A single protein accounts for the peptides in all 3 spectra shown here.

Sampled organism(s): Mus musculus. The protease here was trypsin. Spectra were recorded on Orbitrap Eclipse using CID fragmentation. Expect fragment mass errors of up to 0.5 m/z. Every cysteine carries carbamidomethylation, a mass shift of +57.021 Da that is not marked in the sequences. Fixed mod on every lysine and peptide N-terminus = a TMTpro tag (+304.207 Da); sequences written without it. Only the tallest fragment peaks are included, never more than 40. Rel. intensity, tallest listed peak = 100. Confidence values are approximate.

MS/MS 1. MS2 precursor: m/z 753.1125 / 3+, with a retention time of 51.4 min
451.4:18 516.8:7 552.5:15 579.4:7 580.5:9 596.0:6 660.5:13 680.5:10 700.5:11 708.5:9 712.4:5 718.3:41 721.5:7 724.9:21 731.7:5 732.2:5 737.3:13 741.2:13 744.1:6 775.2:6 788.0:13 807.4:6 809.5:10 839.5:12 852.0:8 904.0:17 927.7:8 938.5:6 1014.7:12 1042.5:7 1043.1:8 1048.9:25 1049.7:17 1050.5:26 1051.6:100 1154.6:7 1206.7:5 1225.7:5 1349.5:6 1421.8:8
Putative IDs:
1. VKPVASEETQEK - 0.99
Peak labels:
451.4 18 y_1
516.8 7 none
552.5 15 b_5++
579.4 7 none
580.5 9 y_2
596.0 6 b_6++
660.5 13 b_7++
680.5 10 none
700.5 11 none
708.5 9 y_3
712.4 5 none
718.3 41 none
721.5 7 none
724.9 21 b_8++
731.7 5 none
732.2 5 none
737.3 13 none
741.2 13 none
744.1 6 none
775.2 6 none
788.0 13 none
807.4 6 none
809.5 10 y_4
839.5 12 b_10++
852.0 8 none
904.0 17 b_11++
927.7 8 y_11++
938.5 6 y_5
1014.7 12 b_4-H2O
1042.5 7 none
1043.1 8 none
1048.9 25 none
1049.7 17 none
1050.5 26 y_6-NH3
1051.6 100 none
1154.6 7 y_7
1206.7 5 none
1225.7 5 y_8
1349.5 6 none
1421.8 8 y_10

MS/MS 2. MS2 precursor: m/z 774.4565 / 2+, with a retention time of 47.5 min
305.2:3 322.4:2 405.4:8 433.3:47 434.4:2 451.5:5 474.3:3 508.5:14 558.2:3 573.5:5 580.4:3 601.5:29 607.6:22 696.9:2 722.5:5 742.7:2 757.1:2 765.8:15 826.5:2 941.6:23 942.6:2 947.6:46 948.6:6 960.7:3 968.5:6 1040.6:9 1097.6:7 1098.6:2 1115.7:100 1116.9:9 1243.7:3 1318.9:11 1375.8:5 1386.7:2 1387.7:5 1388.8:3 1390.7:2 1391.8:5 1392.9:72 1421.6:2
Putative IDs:
1. QPAPQDVGK - 0.99
Peak labels:
305.2 3 none
322.4 2 none
405.4 8 a_1
433.3 47 b_1
434.4 2 none
451.5 5 y_1
474.3 3 y_6++
508.5 14 y_2
558.2 3 none
573.5 5 a_3
580.4 3 none
601.5 29 b_3
607.6 22 y_3
696.9 2 none
722.5 5 y_4
742.7 2 none
757.1 2 none
765.8 15 p-H2O++
826.5 2 b_5
941.6 23 b_6
942.6 2 b_6 M+1
947.6 46 y_6
948.6 6 y_6 M+1
960.7 3 none
968.5 6 none
1040.6 9 b_7
1097.6 7 b_8
1098.6 2 none
1115.7 100 y_8
1116.9 9 none
1243.7 3 none
1318.9 11 none
1375.8 5 none
1386.7 2 none
1387.7 5 none
1388.8 3 none
1390.7 2 none
1391.8 5 none
1392.9 72 none
1421.6 2 none

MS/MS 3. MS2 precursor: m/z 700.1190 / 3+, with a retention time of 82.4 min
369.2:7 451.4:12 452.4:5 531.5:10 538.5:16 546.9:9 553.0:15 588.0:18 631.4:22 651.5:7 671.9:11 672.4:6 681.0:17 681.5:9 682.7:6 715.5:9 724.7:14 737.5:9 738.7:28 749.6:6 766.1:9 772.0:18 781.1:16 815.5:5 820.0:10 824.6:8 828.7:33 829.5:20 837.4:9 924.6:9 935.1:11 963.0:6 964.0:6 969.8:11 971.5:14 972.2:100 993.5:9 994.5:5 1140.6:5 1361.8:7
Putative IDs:
1. KPLNLSVSLSK - 0.99
Peak labels:
369.2 7 b_1++
451.4 12 y_1
452.4 5 none
531.5 10 b_4++
538.5 16 y_2
546.9 9 none
553.0 15 none
588.0 18 b_5++
631.4 22 b_6++
651.5 7 y_3
671.9 11 b_7-H2O++
672.4 6 none
681.0 17 b_7++
681.5 9 none
682.7 6 none
715.5 9 b_8-H2O++
724.7 14 b_8++
737.5 9 b_1
738.7 28 y_4
749.6 6 none
766.1 9 none
772.0 18 b_9-H2O++
781.1 16 b_9++
815.5 5 b_10-H2O++
820.0 10 none
824.6 8 b_10++
828.7 33 none
829.5 20 none
837.4 9 y_5
924.6 9 y_6
935.1 11 none
963.0 6 none
964.0 6 none
969.8 11 none
971.5 14 none
972.2 100 none
993.5 9 none
994.5 5 none
1140.6 5 none
1361.8 7 y_10

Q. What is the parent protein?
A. S-arrestin (Sag, P20443).

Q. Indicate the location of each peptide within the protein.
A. QPAPQDVGK (134-142), KPLNLSVSLSK (202-212), VKPVASEETQEK (257-268).

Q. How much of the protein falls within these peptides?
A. Coverage: 32 of 403 residues, 8%.